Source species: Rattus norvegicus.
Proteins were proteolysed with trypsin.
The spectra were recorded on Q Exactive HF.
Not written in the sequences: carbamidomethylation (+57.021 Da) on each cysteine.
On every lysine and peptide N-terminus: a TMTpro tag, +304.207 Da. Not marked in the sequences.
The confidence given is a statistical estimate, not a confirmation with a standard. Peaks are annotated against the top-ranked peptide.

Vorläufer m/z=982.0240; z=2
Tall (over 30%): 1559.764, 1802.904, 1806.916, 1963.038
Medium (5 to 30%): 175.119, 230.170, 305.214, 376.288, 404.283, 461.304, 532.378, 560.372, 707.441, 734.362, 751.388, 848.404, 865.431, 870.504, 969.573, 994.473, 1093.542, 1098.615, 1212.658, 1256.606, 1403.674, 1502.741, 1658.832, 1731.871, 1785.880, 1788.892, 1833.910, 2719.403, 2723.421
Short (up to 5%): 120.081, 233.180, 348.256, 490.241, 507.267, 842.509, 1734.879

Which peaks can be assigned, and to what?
{"imm F": 120.081, "y1": 175.119, "tag ion": 305.214, "a1": 376.288, "b1": 404.283, "b2": 461.304, "y4-NH3": 490.241, "y4": 507.267, "a3": 532.378, "b3": 560.372, "b4": 707.441, "y6-NH3": 734.362, "y6": 751.388, "a5": 842.509, "y7-NH3": 848.404, "y7": 865.431, "b5": 870.504, "b6": 969.573, "y8": 994.473, "y9": 1093.542, "b7": 1098.615, "b8": 1212.658, "y10": 1256.606, "y11": 1403.674, "y12": 1502.741, "y13": 1559.764, "precursor": 1963.038}

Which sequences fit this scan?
{"VGVFYVENPFFGQR": 0.99}